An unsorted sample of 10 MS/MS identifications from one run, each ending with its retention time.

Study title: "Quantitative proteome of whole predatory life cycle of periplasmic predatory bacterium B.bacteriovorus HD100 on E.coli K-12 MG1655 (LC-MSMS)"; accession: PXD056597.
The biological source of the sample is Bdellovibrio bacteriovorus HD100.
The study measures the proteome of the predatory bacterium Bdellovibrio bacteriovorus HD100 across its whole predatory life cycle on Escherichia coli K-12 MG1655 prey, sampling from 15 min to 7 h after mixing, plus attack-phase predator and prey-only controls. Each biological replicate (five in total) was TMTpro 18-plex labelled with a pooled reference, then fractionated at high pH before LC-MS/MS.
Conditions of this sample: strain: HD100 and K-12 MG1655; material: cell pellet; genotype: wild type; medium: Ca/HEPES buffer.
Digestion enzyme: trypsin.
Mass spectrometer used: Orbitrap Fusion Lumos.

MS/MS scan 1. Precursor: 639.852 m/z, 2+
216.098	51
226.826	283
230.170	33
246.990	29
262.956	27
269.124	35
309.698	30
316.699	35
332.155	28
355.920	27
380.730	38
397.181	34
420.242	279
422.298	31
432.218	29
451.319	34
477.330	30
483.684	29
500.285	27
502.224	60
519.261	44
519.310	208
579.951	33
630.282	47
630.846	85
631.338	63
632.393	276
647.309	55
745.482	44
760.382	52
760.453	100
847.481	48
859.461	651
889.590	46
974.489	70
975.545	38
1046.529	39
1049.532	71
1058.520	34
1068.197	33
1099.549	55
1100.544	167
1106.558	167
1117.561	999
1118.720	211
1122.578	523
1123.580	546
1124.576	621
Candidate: [TMTpro]-DVLQSQER 0.99
Fragment annotation:
216.098	51	unknown
226.826	283	unknown
230.170	33	unknown
246.990	29	unknown
262.956	27	unknown
269.124	35	unknown
309.698	30	unknown
316.699	35	unknown
332.155	28	unknown
355.920	27	unknown
380.730	38	unknown
397.181	34	unknown
420.242	279	b1+
422.298	31	unknown
432.218	29	y3+
451.319	34	unknown
477.330	30	unknown
483.684	29	unknown
500.285	27	unknown
502.224	60	y4-NH3+
519.261	44	y4+
519.310	208	b2+
579.951	33	unknown
630.282	47	y5-NH3+
630.846	85	p-H2O++
631.338	63	p-NH3++
632.393	276	b3+
647.309	55	y5+
745.482	44	unknown
760.382	52	y6+
760.453	100	b4+
847.481	48	b5+
859.461	651	y7+
889.590	46	unknown
974.489	70	unknown
975.545	38	b6+
1046.529	39	unknown
1049.532	71	unknown
1058.520	34	unknown
1068.197	33	unknown
1099.549	55	unknown
1100.544	167	unknown
1106.558	167	unknown
1117.561	999	unknown
1118.720	211	unknown
1122.578	523	unknown
1123.580	546	unknown
1124.576	621	unknown
RT (min): 41.0

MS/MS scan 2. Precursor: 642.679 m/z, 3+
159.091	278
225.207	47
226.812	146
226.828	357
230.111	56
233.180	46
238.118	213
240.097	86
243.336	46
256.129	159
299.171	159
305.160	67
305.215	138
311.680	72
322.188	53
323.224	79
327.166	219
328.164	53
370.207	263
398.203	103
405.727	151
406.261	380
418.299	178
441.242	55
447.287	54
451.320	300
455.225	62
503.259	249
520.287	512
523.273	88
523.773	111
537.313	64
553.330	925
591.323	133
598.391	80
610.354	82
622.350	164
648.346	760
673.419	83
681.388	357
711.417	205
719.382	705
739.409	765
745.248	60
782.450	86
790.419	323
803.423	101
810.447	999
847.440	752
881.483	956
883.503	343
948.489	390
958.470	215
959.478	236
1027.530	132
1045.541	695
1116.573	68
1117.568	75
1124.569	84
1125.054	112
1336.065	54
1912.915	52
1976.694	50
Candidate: [TMTpro]-TFWAAPTGAAGAPTFR 0.99
Fragment annotation:
159.091	278	immonium W
225.207	47	unknown
226.812	146	unknown
226.828	357	unknown
230.111	56	internal TGA
233.180	46	unknown
238.118	213	internal PTG-H2O
240.097	86	unknown
243.336	46	unknown
256.129	159	internal PTG
299.171	159	unknown
305.160	67	y2-NH3+
305.215	138	cleaved tag
311.680	72	unknown
322.188	53	y2+
323.224	79	unknown
327.166	219	internal APTG
328.164	53	unknown
370.207	263	unknown
398.203	103	internal PTGAA
405.727	151	unknown
406.261	380	b1+
418.299	178	unknown
441.242	55	unknown
447.287	54	unknown
451.320	300	unknown
455.225	62	internal PTGAAG
503.259	249	y4-NH3+
520.287	512	y4+
523.273	88	y11++
523.773	111	y11++ isotope
537.313	64	unknown
553.330	925	b2+
591.323	133	y5+
598.391	80	unknown
610.354	82	unknown
622.350	164	unknown
648.346	760	y6+
673.419	83	unknown
681.388	357	unknown
711.417	205	a3+
719.382	705	y7+
739.409	765	b3+
745.248	60	unknown
782.450	86	a4+
790.419	323	y8+
803.423	101	unknown
810.447	999	b4+
847.440	752	y9+
881.483	956	b5+
883.503	343	unknown
948.489	390	y10+
958.470	215	unknown
959.478	236	unknown
1027.530	132	y11-H2O+
1045.541	695	y11+
1116.573	68	y12+
1117.568	75	y12+ isotope
1124.569	84	unknown
1125.054	112	unknown
1336.065	54	unknown
1912.915	52	unknown
1976.694	50	unknown
RT (min): 76.9

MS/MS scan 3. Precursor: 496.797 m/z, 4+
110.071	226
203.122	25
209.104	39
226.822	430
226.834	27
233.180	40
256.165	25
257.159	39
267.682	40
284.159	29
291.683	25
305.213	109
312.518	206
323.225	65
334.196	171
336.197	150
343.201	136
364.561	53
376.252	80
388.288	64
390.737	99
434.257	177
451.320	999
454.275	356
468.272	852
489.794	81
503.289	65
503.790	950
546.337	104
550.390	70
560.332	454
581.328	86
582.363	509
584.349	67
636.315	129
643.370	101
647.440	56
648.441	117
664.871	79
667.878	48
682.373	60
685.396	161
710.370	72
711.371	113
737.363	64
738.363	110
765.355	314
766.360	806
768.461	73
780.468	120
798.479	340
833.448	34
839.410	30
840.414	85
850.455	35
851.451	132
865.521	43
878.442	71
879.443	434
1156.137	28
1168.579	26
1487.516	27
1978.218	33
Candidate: [TMTpro]-AHATIHALPSVMK[TMTpro] 0.99
Fragment annotation:
110.071	226	immonium H
203.122	25	unknown
209.104	39	internal HA
226.822	430	unknown
226.834	27	unknown
233.180	40	unknown
256.165	25	unknown
257.159	39	b2++
267.682	40	unknown
284.159	29	internal PSV
291.683	25	y2++
305.213	109	cleaved tag
312.518	206	b6+++
323.225	65	unknown
334.196	171	b4-H2O++
336.197	150	b7+++
343.201	136	b4++
364.561	53	unknown
376.252	80	b1+
388.288	64	unknown
390.737	99	b5-H2O++
434.257	177	unknown
451.320	999	y1+
454.275	356	unknown
468.272	852	b6++
489.794	81	unknown
503.289	65	unknown
503.790	950	b7++
546.337	104	unknown
550.390	70	unknown
560.332	454	b8++
581.328	86	unknown
582.363	509	y2+
584.349	67	b3+
636.315	129	unknown
643.370	101	b10-H2O++
647.440	56	unknown
648.441	117	unknown
664.871	79	unknown
667.878	48	unknown
682.373	60	unknown
685.396	161	b4+
710.370	72	unknown
711.371	113	unknown
737.363	64	unknown
738.363	110	unknown
765.355	314	unknown
766.360	806	unknown
768.461	73	y4+
780.468	120	b5-H2O+
798.479	340	b5+
833.448	34	unknown
839.410	30	unknown
840.414	85	unknown
850.455	35	unknown
851.451	132	unknown
865.521	43	y5+
878.442	71	unknown
879.443	434	unknown
1156.137	28	unknown
1168.579	26	unknown
1487.516	27	unknown
1978.218	33	unknown
RT (min): 56.7

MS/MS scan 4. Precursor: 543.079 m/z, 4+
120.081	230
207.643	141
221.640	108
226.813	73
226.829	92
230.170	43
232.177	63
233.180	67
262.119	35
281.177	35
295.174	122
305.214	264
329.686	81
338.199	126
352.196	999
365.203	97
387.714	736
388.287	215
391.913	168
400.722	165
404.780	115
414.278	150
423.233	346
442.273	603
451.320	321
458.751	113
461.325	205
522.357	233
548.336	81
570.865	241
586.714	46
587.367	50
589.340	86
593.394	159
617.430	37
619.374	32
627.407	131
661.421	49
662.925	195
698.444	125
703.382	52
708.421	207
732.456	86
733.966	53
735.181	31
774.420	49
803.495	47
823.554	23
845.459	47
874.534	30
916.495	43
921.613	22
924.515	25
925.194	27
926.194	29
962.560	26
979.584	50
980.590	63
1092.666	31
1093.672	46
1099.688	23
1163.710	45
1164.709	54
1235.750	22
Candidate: [TMTpro]-HFNAAALK[TMTpro]DAAK[TMTpro] 0.99
Fragment annotation:
120.081	230	immonium F
207.643	141	unknown
221.640	108	b1++
226.813	73	unknown
226.829	92	unknown
230.170	43	unknown
232.177	63	unknown
233.180	67	unknown
262.119	35	internal FN
281.177	35	unknown
295.174	122	b2++
305.214	264	cleaved tag
329.686	81	unknown
338.199	126	unknown
352.196	999	b3++
365.203	97	unknown
387.714	736	b4++
388.287	215	unknown
391.913	168	unknown
400.722	165	unknown
404.780	115	unknown
414.278	150	a1+
423.233	346	b5++
442.273	603	b1+
451.320	321	y1+
458.751	113	b6++
461.325	205	unknown
522.357	233	y2+
548.336	81	internal K[TMTpro]D
570.865	241	y5++
586.714	46	unknown
587.367	50	unknown
589.340	86	b2+
593.394	159	y3+
617.430	37	internal ALK[TMTpro]
619.374	32	internal K[TMTpro]DA
627.407	131	y6++
661.421	49	internal LK[TMTpro]D
662.925	195	y7++
698.444	125	y8++
703.382	52	b3+
708.421	207	y4+
732.456	86	internal ALK[TMTpro]D
733.966	53	y9++
735.181	31	unknown
774.420	49	b4+
803.495	47	unknown
823.554	23	unknown
845.459	47	b5+
874.534	30	unknown
916.495	43	b6+
921.613	22	unknown
924.515	25	unknown
925.194	27	unknown
926.194	29	unknown
962.560	26	unknown
979.584	50	unknown
980.590	63	unknown
1092.666	31	unknown
1093.672	46	unknown
1099.688	23	unknown
1163.710	45	unknown
1164.709	54	unknown
1235.750	22	unknown
RT (min): 57.8

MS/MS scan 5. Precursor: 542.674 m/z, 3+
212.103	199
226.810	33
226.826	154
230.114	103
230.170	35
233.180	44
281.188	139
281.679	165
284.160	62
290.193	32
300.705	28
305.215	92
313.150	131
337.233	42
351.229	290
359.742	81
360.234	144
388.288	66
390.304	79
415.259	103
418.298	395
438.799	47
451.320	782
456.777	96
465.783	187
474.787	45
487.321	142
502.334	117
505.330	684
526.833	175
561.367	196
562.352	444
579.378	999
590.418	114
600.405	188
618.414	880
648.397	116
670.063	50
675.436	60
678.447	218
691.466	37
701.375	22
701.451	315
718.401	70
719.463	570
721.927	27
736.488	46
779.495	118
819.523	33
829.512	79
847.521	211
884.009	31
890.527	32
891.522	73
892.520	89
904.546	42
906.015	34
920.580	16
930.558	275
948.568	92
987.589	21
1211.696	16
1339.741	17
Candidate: [TMTpro]-ISLTQTVQK[TMTpro] 0.99
Fragment annotation:
212.103	199	internal TQ-H2O
226.810	33	unknown
226.826	154	unknown
230.114	103	internal TQ
230.170	35	unknown
233.180	44	unknown
281.188	139	unknown
281.679	165	y2-NH3++
284.160	62	unknown
290.193	32	y2++
300.705	28	unknown
305.215	92	cleaved tag
313.150	131	unknown
337.233	42	unknown
351.229	290	unknown
359.742	81	unknown
360.234	144	unknown
388.288	66	unknown
390.304	79	a1+
415.259	103	unknown
418.298	395	b1+
438.799	47	unknown
451.320	782	y1+
456.777	96	unknown
465.783	187	unknown
474.787	45	unknown
487.321	142	b2-H2O+
502.334	117	unknown
505.330	684	b2+
526.833	175	unknown
561.367	196	y2-H2O+
562.352	444	y2-NH3+
579.378	999	y2+
590.418	114	a3+
600.405	188	b3-H2O+
618.414	880	b3+
648.397	116	unknown
670.063	50	unknown
675.436	60	unknown
678.447	218	y3+
691.466	37	a4+
701.375	22	unknown
701.451	315	b4-H2O+
718.401	70	unknown
719.463	570	b4+
721.927	27	unknown
736.488	46	unknown
779.495	118	y4+
819.523	33	a5+
829.512	79	b5-H2O+
847.521	211	b5+
884.009	31	unknown
890.527	32	y5-NH3+
891.522	73	unknown
892.520	89	unknown
904.546	42	unknown
906.015	34	unknown
920.580	16	unknown
930.558	275	b6-H2O+
948.568	92	b6+
987.589	21	unknown
1211.696	16	unknown
1339.741	17	unknown
RT (min): 63.2

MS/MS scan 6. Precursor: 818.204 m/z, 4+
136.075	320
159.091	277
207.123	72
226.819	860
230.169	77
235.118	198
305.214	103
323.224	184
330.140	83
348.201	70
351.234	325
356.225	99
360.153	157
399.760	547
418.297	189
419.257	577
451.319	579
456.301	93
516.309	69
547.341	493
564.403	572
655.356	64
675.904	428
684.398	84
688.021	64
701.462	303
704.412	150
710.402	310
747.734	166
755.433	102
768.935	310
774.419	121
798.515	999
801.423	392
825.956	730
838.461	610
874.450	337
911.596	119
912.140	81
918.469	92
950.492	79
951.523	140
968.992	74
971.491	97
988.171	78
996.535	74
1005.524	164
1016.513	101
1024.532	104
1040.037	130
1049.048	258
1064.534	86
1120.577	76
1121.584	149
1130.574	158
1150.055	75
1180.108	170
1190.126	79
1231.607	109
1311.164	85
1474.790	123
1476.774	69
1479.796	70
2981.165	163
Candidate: [TMTpro]-NPPAAYK[TMTpro]GENPFDSYVLPHLK[TMTpro] 0.90
Fragment annotation:
136.075	320	immonium Y
159.091	277	unknown
207.123	72	internal PH-CO
226.819	860	unknown
230.169	77	unknown
235.118	198	internal PH
305.214	103	cleaved tag
323.224	184	unknown
330.140	83	unknown
348.201	70	internal LPH
351.234	325	y3++
356.225	99	unknown
360.153	157	internal PFD
399.760	547	y4++
418.297	189	unknown
419.257	577	b1+
451.319	579	y1+
456.301	93	y5++
516.309	69	b2+
547.341	493	unknown
564.403	572	y2+
655.356	64	unknown
675.904	428	b7++
684.398	84	b4+
688.021	64	unknown
701.462	303	y3+
704.412	150	b8++
710.402	310	unknown
747.734	166	unknown
755.433	102	b5+
768.935	310	b9++
774.419	121	unknown
798.515	999	y4+
801.423	392	unknown
825.956	730	b10++
838.461	610	unknown
874.450	337	unknown
911.596	119	y5+
912.140	81	unknown
918.469	92	unknown
950.492	79	unknown
951.523	140	unknown
968.992	74	unknown
971.491	97	unknown
988.171	78	unknown
996.535	74	unknown
1005.524	164	b13++
1016.513	101	unknown
1024.532	104	unknown
1040.037	130	b14-H2O++
1049.048	258	b14++
1064.534	86	unknown
1120.577	76	unknown
1121.584	149	unknown
1130.574	158	b15++
1150.055	75	unknown
1180.108	170	b16++
1190.126	79	unknown
1231.607	109	unknown
1311.164	85	unknown
1474.790	123	unknown
1476.774	69	unknown
1479.796	70	unknown
2981.165	163	unknown
RT (min): 81.4

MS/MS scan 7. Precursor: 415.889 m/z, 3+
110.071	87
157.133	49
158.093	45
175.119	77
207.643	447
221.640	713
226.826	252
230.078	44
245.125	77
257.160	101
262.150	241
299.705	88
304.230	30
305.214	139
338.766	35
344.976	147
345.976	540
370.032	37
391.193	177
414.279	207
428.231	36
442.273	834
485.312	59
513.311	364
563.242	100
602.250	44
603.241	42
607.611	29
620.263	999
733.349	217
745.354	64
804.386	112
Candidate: [TMTpro]-HAIGGDESR 0.99
Fragment annotation:
110.071	87	immonium H
157.133	49	unknown
158.093	45	y1-NH3+
175.119	77	y1+
207.643	447	unknown
221.640	713	b1++
226.826	252	unknown
230.078	44	internal GGD
245.125	77	y2-NH3+
257.160	101	b2++
262.150	241	y2+
299.705	88	unknown
304.230	30	unknown
305.214	139	cleaved tag
338.766	35	unknown
344.976	147	unknown
345.976	540	unknown
370.032	37	unknown
391.193	177	y3+
414.279	207	a1+
428.231	36	b6++
442.273	834	b1+
485.312	59	a2+
513.311	364	b2+
563.242	100	y5+
602.250	44	y6-H2O+
603.241	42	y6-NH3+
607.611	29	unknown
620.263	999	y6+
733.349	217	y7+
745.354	64	unknown
804.386	112	y8+
RT (min): 23.6

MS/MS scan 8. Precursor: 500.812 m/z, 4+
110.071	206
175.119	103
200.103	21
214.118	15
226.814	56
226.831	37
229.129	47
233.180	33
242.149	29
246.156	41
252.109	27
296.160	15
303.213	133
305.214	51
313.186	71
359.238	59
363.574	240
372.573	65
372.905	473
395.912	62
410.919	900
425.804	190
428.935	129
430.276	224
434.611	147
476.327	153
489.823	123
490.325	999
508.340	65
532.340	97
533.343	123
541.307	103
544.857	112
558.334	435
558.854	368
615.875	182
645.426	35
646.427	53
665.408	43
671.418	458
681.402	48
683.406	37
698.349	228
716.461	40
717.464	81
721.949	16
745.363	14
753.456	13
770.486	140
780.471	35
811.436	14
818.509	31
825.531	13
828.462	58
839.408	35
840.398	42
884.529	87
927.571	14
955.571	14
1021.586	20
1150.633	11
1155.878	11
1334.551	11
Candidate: [TMTpro]-LK[TMTpro]EHNVLQAIAR 0.99
Fragment annotation:
110.071	206	immonium H
175.119	103	y1+
200.103	21	internal QA
214.118	15	internal NV
226.814	56	unknown
226.831	37	unknown
229.129	47	y2-NH3+
233.180	33	unknown
242.149	29	internal LQ
246.156	41	y2+
252.109	27	internal HN
296.160	15	unknown
303.213	133	unknown
305.214	51	cleaved tag
313.186	71	internal LQA
359.238	59	y3+
363.574	240	unknown
372.573	65	unknown
372.905	473	b4+++
395.912	62	unknown
410.919	900	b5+++
425.804	190	b2++
428.935	129	unknown
430.276	224	y4+
434.611	147	unknown
476.327	153	unknown
489.823	123	unknown
490.325	999	b3++
508.340	65	unknown
532.340	97	unknown
533.343	123	unknown
541.307	103	y5-NH3+
544.857	112	unknown
558.334	435	y5+
558.854	368	b4++
615.875	182	b5++
645.426	35	unknown
646.427	53	unknown
665.408	43	b6++
671.418	458	y6+
681.402	48	unknown
683.406	37	unknown
698.349	228	unknown
716.461	40	unknown
717.464	81	unknown
721.949	16	b7++
745.363	14	unknown
753.456	13	y7-NH3+
770.486	140	y7+
780.471	35	unknown
811.436	14	unknown
818.509	31	unknown
825.531	13	unknown
828.462	58	unknown
839.408	35	unknown
840.398	42	unknown
884.529	87	y8+
927.571	14	unknown
955.571	14	unknown
1021.586	20	y9+
1150.633	11	y10+
1155.878	11	unknown
1334.551	11	unknown
RT (min): 60.0

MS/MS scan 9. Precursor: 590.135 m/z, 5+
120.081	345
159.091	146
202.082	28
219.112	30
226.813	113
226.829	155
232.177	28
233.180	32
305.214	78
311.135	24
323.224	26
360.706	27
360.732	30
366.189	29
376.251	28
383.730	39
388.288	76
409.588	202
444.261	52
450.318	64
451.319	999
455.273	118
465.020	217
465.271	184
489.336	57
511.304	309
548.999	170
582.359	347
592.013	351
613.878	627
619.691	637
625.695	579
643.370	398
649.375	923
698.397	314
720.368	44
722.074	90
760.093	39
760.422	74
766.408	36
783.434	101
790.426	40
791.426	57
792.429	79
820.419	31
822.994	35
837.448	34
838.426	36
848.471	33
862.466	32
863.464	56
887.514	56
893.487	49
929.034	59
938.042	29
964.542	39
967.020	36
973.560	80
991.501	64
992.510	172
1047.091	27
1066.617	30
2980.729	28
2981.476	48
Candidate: [TMTpro]-RAFK[TMTpro]DHPAIETAFANSMK[TMTpro] 0.99
Fragment annotation:
120.081	345	immonium F
159.091	146	unknown
202.082	28	internal NS
219.112	30	internal AF
226.813	113	unknown
226.829	155	unknown
232.177	28	unknown
233.180	32	unknown
305.214	78	cleaved tag
311.135	24	unknown
323.224	26	unknown
360.706	27	unknown
360.732	30	unknown
366.189	29	unknown
376.251	28	unknown
383.730	39	unknown
388.288	76	unknown
409.588	202	b5+++
444.261	52	unknown
450.318	64	unknown
451.319	999	y1+
455.273	118	b6+++
465.020	217	unknown
465.271	184	unknown
489.336	57	unknown
511.304	309	b8+++
548.999	170	b9+++
582.359	347	y2+
592.013	351	b10+++
613.878	627	b5++
619.691	637	unknown
625.695	579	b11+++
643.370	398	unknown
649.375	923	b12+++
698.397	314	b13+++
720.368	44	unknown
722.074	90	b14+++
760.093	39	b15+++
760.422	74	b15+++ isotope
766.408	36	y4-NH3+
783.434	101	y4+
790.426	40	unknown
791.426	57	unknown
792.429	79	y12++
820.419	31	unknown
822.994	35	b9++
837.448	34	y5-NH3+
838.426	36	unknown
848.471	33	unknown
862.466	32	unknown
863.464	56	unknown
887.514	56	b10++
893.487	49	unknown
929.034	59	b11-H2O++
938.042	29	b11++
964.542	39	unknown
967.020	36	unknown
973.560	80	b12++
991.501	64	unknown
992.510	172	unknown
1047.091	27	b13++
1066.617	30	unknown
2980.729	28	unknown
2981.476	48	unknown
RT (min): 63.0

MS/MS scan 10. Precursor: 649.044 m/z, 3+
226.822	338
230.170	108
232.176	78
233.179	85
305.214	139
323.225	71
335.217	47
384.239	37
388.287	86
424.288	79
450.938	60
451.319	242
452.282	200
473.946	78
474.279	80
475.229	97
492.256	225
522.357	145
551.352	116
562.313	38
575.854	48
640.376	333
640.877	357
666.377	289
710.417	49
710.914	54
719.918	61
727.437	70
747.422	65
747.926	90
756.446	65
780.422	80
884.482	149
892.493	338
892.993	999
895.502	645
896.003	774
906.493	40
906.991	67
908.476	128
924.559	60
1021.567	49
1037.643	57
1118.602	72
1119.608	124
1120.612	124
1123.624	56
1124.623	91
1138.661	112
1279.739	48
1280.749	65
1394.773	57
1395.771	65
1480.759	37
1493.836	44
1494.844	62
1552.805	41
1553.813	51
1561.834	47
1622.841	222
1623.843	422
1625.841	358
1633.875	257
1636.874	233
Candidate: [TMTpro]-FVDNQLK[TMTpro]GPYR 0.99
Fragment annotation:
226.822	338	unknown
230.170	108	unknown
232.176	78	unknown
233.179	85	unknown
305.214	139	cleaved tag
323.225	71	unknown
335.217	47	unknown
384.239	37	unknown
388.287	86	unknown
424.288	79	a1+
450.938	60	unknown
451.319	242	unknown
452.282	200	b1+
473.946	78	unknown
474.279	80	unknown
475.229	97	y4-NH3+
492.256	225	y4+
522.357	145	unknown
551.352	116	b2+
562.313	38	unknown
575.854	48	unknown
640.376	333	y8++
640.877	357	y8++ isotope
666.377	289	b3+
710.417	49	unknown
710.914	54	unknown
719.918	61	unknown
727.437	70	b7++
747.422	65	y10++
747.926	90	y10++ isotope
756.446	65	unknown
780.422	80	b4+
884.482	149	unknown
892.493	338	unknown
892.993	999	unknown
895.502	645	unknown
896.003	774	unknown
906.493	40	unknown
906.991	67	unknown
908.476	128	b5+
924.559	60	y5+
1021.567	49	b6+
1037.643	57	y6+
1118.602	72	unknown
1119.608	124	unknown
1120.612	124	unknown
1123.624	56	unknown
1124.623	91	unknown
1138.661	112	unknown
1279.739	48	y8+
1280.749	65	y8+ isotope
1394.773	57	y9+
1395.771	65	y9+ isotope
1480.759	37	unknown
1493.836	44	y10+
1494.844	62	y10+ isotope
1552.805	41	unknown
1553.813	51	unknown
1561.834	47	unknown
1622.841	222	unknown
1623.843	422	unknown
1625.841	358	unknown
1633.875	257	unknown
1636.874	233	unknown
RT (min): 60.2